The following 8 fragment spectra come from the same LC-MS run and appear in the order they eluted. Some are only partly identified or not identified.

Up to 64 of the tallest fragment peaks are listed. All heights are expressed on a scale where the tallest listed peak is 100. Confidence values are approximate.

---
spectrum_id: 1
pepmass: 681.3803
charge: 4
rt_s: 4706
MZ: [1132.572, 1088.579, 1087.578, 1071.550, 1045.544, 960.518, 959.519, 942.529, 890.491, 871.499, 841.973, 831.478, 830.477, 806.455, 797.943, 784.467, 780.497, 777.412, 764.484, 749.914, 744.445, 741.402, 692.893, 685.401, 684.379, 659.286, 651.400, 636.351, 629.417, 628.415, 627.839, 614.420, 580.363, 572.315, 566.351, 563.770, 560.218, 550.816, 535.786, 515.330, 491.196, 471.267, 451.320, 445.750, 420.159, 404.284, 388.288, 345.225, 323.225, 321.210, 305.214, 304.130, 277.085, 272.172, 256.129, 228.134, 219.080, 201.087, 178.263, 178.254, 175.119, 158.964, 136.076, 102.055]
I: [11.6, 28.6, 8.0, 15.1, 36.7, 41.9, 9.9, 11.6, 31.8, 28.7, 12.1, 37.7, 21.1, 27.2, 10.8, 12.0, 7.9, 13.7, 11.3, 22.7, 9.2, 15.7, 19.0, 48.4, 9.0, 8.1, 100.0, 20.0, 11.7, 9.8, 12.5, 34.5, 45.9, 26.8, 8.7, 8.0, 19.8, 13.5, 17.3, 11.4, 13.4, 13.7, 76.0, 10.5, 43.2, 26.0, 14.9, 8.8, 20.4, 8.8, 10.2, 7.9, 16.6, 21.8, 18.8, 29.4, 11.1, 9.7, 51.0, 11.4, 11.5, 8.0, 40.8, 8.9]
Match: LNK[TMTpro]DDPIGNINLAM[Oxidation]EIAEK[TMTpro] (confident)
Theoretical neutral mass: 2721.4868 Da
Precursor mass error: +1.9 ppm
Precursor neutral mass: 2721.492 Da
Fragment ions: 102.055 -> imm(E), 228.134 -> b2, 305.214 -> tag ion, 445.750 -> b5++, 451.320 -> y1, 550.816 -> b7++, 580.363 -> y2, 627.839 -> b9-NH3++, 636.351 -> b9++, 651.400 -> y3, 684.379 -> b10-NH3++, 692.893 -> b10++, 741.402 -> b11-NH3++, 749.914 -> b11++, 764.484 -> y4, 777.412 -> int(NK[TMTpro]DD), 797.943 -> b12-NH3++, 806.455 -> b12++, 841.973 -> b13++, 890.491 -> b5

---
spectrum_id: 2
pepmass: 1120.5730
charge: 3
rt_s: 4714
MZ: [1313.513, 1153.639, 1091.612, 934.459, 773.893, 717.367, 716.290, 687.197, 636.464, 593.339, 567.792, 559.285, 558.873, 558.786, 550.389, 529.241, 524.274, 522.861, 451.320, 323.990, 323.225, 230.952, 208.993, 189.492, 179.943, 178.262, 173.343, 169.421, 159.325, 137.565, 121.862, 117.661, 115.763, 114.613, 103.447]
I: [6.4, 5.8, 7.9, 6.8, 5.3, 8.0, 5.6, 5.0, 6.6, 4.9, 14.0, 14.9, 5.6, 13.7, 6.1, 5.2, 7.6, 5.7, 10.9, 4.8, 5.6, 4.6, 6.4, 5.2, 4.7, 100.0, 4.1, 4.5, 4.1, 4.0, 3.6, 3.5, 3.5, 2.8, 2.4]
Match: [TMTpro]-AYHEQ[Deamidated]LSVAEITNAC[Carbamidomethyl]FEPANQMVK[TMTpro] (leaning)
Precursor neutral mass: 3358.697 Da
Fragment ions: 451.320 -> y1, 524.274 -> b6++, 550.389 -> y2, 558.786 -> b7-H2O++, 559.285 -> b7-H2O++ M+1, 567.792 -> b7++, 717.367 -> b10++, 934.459 -> b5, 1091.612 -> y7

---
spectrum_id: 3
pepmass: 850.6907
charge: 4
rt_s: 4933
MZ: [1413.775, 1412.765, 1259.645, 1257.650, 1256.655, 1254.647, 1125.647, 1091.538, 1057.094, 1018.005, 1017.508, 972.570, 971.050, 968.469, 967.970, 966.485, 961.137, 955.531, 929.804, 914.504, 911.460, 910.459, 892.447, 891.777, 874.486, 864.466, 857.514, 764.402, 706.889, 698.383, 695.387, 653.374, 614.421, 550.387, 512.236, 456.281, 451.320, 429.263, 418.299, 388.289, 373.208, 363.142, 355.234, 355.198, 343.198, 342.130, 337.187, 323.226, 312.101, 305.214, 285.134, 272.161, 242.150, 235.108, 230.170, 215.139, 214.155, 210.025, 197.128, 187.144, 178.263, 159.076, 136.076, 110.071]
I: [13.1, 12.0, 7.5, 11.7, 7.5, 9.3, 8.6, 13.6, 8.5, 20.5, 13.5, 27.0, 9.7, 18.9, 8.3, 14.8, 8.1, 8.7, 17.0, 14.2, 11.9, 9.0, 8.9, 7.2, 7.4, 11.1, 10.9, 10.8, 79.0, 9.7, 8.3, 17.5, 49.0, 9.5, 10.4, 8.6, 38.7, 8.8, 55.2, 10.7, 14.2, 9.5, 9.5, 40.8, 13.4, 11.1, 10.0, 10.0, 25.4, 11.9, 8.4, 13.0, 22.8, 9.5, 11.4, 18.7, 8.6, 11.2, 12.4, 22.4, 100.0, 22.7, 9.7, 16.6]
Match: SALTIQLIQNHFVDEYDPTIEDSYRK[TMTpro] (fairly confident)
Theoretical neutral mass: 3398.7319 Da
Precursor mass error: +0.5 ppm
Precursor neutral mass: 3398.734 Da
Fragment ions: 110.071 -> imm(H), 136.076 -> imm(Y), 159.076 -> b2, 272.161 -> b3, 305.214 -> tag ion, 343.198 -> int(TIQ), 355.198 -> b4-H2O, 355.234 -> int(IQL), 373.208 -> b4, 429.263 -> y4++, 451.320 -> y1, 456.281 -> int(LTIQ), 698.383 -> y9-NH3++, 706.889 -> y9++, 764.402 -> y10++, 857.514 -> y4, 891.777 -> y19+++, 910.459 -> y12++, 967.970 -> y13++, 968.469 -> y13++ M+1, 1017.508 -> y14++, 1018.005 -> y14++ M+1, 1412.765 -> y9, 1413.775 -> y9 M+1

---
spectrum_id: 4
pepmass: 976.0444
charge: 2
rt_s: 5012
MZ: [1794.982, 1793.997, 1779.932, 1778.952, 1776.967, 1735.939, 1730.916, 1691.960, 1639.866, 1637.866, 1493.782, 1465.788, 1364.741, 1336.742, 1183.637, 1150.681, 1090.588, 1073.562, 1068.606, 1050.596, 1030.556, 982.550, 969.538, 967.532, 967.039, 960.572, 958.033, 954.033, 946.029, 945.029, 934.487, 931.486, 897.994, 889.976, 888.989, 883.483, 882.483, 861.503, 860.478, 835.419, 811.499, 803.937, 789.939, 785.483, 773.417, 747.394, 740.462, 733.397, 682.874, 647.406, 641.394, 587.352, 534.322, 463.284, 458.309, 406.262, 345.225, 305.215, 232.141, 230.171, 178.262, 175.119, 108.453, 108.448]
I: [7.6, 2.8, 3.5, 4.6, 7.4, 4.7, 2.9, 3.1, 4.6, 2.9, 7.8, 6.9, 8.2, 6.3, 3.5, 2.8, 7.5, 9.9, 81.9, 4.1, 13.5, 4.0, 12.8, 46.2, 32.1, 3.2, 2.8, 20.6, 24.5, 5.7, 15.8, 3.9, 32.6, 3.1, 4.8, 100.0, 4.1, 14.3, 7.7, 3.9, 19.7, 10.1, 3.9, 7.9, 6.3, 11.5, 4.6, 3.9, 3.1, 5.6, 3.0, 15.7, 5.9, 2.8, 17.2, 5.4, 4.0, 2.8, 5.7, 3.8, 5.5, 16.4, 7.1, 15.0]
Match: [TMTpro]-TGAIVDVPVGEELLGR and a sodium ion in place of a proton (+21.982 Da), position not fixed by the fragments (fairly confident)
Precursor neutral mass: 1950.074 Da
Fragment ions: 175.119 -> y1, 232.141 -> y2, 305.215 -> tag ion, 345.225 -> y3, 406.262 -> b1, 458.309 -> y4, 463.284 -> b2, 534.322 -> b3, 587.352 -> y5, 647.406 -> b4, 773.417 -> y7, 883.483 -> b6, 967.039 -> p-H2O++, 967.532 -> p-NH3++, 969.538 -> y9, 982.550 -> b7, 1050.596 -> y10-H2O, 1068.606 -> y10, 1336.742 -> a11, 1364.741 -> b11, 1465.788 -> a12, 1493.782 -> b12, 1776.967 -> b15

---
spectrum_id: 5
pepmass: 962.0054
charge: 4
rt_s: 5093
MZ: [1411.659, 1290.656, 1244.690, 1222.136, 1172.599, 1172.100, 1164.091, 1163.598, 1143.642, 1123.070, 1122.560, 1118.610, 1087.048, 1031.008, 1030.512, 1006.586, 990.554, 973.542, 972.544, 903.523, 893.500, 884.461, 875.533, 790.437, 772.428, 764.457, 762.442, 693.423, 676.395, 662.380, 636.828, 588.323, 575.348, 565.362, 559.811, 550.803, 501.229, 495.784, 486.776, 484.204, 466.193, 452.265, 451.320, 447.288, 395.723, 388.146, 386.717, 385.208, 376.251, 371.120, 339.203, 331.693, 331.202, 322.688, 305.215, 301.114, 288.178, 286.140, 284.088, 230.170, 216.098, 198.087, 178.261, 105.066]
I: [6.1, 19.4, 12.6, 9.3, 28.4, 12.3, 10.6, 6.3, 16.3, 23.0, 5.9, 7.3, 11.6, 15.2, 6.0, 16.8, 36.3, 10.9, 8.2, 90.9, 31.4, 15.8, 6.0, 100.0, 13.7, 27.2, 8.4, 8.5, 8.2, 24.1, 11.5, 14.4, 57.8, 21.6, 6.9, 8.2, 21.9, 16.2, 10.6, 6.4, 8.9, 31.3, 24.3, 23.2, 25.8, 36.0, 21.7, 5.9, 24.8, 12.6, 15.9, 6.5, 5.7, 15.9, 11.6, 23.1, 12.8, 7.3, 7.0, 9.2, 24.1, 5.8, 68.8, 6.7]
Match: [TMTpro]-AAQSQLSQGDLVVAIDGVNTD[Dehydrated]TMTHLEAQNK[TMTpro] (doubtful) / [TMTpro]-AAQSQLSQGDLVVAID[Dehydrated]GVNTDTMTHLEAQNK[TMTpro] (doubtful) / [TMTpro]-AAQSQLSQGDLVVAIDGVNT[Dehydrated]DTMTHLEAQNK[TMTpro] (doubtful) / [TMTpro]-AAQSQLSQGDLVVAIDGVNTDT[Dehydrated]MTHLEAQNK[TMTpro] (doubtful)
Precursor neutral mass: 3843.992 Da
Fragment ions for the first candidate: 198.087 -> int(QS-H2O), 216.098 -> int(QS), 286.140 -> int(GDL), 301.114 -> int(QGD), 305.215 -> tag ion, 376.251 -> b1, 385.208 -> int(GDLV), 388.146 -> int(SQGD), 447.288 -> b2, 451.320 -> y1, 565.362 -> y2, 575.348 -> b3, 662.380 -> b4, 676.395 -> y3-NH3, 693.423 -> y3, 762.442 -> a5, 764.457 -> y4, 772.428 -> b5-H2O, 790.437 -> b5, 893.500 -> y5, 903.523 -> b6, 972.544 -> b7-H2O, 990.554 -> b7, 1006.586 -> y6, 1030.512 -> y16++, 1087.048 -> y17++, 1118.610 -> b8, 1122.560 -> y18++, 1143.642 -> y7, 1172.100 -> y19++, 1172.599 -> y19++ M+1, 1244.690 -> y8, 1290.656 -> b10

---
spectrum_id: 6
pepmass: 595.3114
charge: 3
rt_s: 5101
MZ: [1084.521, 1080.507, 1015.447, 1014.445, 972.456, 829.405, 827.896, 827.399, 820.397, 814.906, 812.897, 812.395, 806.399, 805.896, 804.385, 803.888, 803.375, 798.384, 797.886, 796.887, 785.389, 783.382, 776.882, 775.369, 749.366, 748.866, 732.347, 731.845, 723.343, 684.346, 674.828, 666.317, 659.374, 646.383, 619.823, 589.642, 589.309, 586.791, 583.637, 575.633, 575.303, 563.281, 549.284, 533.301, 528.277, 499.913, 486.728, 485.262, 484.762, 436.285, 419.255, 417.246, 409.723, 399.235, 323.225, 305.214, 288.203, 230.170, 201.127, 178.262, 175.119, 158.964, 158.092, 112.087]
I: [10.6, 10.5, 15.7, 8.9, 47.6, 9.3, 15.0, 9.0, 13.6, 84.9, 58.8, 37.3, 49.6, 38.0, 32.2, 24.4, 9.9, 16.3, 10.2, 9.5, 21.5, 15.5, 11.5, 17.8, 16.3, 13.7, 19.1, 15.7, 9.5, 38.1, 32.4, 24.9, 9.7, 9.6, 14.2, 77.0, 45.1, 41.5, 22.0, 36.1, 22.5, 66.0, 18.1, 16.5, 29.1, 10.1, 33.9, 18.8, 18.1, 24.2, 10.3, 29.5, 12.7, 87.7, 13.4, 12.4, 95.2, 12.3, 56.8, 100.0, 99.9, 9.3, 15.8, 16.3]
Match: [TMTpro]-NNLLQAELEELR plus a calcium ion in place of two protons (+37.947 Da), site not determined (fairly confident)
Precursor neutral mass: 1782.912 Da
Fragment ions: 112.087 -> imm(R-NH3), 158.092 -> y1-NH3, 175.119 -> y1, 288.203 -> y2, 305.214 -> tag ion, 399.235 -> y3-H2O, 417.246 -> y3, 419.255 -> b1, 485.262 -> int(LEEL), 528.277 -> y4-H2O, 533.301 -> b2, 589.309 -> p-H2O+++, 589.642 -> p-NH3+++, 646.383 -> b3, 659.374 -> y5, 674.828 -> y11-NH3++

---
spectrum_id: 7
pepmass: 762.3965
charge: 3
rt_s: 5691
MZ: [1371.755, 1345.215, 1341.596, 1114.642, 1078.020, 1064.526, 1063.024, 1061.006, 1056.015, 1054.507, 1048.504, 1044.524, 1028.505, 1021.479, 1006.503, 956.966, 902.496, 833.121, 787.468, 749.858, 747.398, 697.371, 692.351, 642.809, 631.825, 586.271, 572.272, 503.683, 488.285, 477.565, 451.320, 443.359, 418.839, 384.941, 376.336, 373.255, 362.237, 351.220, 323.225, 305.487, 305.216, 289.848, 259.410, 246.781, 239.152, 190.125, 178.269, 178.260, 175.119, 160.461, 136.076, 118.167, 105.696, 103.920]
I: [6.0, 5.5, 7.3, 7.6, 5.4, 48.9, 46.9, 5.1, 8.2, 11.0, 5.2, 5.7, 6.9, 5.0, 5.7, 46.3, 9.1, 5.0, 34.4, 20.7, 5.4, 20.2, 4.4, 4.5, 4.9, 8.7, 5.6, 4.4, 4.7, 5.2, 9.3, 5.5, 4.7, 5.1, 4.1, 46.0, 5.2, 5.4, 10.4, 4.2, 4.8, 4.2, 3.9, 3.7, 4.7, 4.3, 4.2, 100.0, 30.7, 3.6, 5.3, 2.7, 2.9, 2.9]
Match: [TMTpro]-GHYTEGAELVDSVLDVVR with a sodium ion in place of a proton (+21.982 Da) (unlocalised) (fairly confident)
Precursor neutral mass: 2284.168 Da
Fragment ions: 136.076 -> imm(Y), 175.119 -> y1, 305.216 -> tag ion, 362.237 -> b1, 373.255 -> y3, 488.285 -> y4, 586.271 -> b8++, 642.809 -> b9++, 692.351 -> b10++, 697.371 -> y13++, 749.858 -> b11++, 787.468 -> y7, 902.496 -> y8, 956.966 -> b15++, 1006.503 -> b16++, 1114.642 -> y10

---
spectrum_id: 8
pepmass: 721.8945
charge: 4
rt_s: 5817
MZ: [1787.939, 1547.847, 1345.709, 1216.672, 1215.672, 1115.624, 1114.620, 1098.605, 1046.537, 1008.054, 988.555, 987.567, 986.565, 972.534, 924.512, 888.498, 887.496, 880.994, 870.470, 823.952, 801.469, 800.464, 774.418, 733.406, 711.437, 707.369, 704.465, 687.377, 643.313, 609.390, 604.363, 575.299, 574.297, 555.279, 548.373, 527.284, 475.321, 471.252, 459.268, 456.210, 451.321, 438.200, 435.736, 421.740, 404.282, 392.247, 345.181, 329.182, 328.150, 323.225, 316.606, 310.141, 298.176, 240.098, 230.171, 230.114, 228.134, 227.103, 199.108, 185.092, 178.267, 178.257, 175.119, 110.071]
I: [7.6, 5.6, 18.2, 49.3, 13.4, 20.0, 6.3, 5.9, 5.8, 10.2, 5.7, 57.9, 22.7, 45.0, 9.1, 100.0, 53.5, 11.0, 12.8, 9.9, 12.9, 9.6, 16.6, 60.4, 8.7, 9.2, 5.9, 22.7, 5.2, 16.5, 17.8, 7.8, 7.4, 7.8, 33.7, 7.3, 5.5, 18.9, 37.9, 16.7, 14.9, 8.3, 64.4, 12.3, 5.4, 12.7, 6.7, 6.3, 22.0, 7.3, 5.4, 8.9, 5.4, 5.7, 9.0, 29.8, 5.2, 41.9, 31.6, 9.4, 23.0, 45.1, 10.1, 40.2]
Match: [TMTpro]-VAEEHAPSIVFIDEIDAIGTK[TMTpro] with a sodium ion in place of a proton (+21.982 Da) (unlocalised) (fairly confident)
Precursor neutral mass: 2883.549 Da
Fragment ions: 110.071 -> imm(H), 298.176 -> int(PSI), 404.282 -> b1, 435.736 -> b5++, 451.321 -> y1, 471.252 -> b6++, 475.321 -> b2, 604.363 -> b3, 609.390 -> y3, 704.465 -> y4-H2O, 733.406 -> b4, 774.418 -> y11++, 823.952 -> y12++, 870.470 -> b5, 972.534 -> y15++, 1008.054 -> y16++, 1046.537 -> b16++

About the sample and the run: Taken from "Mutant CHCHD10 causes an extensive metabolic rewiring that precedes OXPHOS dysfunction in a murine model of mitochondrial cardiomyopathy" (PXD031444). Sample organism: Mus musculus. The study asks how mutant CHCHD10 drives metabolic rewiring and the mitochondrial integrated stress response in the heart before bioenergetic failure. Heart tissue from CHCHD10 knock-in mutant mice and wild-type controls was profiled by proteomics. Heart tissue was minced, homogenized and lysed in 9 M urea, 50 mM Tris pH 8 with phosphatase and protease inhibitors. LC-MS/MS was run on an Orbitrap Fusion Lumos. Digestion protease: trypsin. Instrument: Orbitrap Fusion Lumos (fragmentation by HCD).